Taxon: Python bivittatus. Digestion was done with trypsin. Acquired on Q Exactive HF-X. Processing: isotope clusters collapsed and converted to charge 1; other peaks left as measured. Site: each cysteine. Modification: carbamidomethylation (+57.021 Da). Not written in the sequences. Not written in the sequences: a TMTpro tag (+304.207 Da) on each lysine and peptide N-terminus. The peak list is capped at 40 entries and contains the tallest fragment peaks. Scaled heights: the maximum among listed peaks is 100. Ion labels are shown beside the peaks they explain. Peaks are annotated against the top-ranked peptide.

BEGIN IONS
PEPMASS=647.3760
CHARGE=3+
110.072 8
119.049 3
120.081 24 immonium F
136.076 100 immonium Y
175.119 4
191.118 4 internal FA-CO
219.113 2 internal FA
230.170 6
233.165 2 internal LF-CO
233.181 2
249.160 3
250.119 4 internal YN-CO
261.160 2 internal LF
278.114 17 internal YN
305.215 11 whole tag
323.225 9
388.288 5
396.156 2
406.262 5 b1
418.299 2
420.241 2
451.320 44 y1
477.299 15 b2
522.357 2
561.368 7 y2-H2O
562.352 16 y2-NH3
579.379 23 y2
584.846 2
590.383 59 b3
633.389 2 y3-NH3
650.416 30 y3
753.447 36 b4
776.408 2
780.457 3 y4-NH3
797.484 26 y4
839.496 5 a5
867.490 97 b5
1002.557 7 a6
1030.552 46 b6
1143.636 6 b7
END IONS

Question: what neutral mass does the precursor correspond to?
1939.106 Da, calculated as (m/z − 1.00728) × 3.

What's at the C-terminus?
Residue: lysine (K).

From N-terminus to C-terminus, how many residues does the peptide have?
Peptide length = 11 residues.

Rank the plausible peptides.
TALYNYLFAQK
Reliability: near certain

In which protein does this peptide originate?
Nondiscriminating glutamyl-tRNA synthetase EARS2, mitochondrial (EARS2, A0A9F5N0L1), residues 11 to 21.

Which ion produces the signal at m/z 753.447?
m/z 753.447: b4, the first 4 residues (TALY), charge 1+.

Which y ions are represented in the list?
y1, y2, y3 and y4.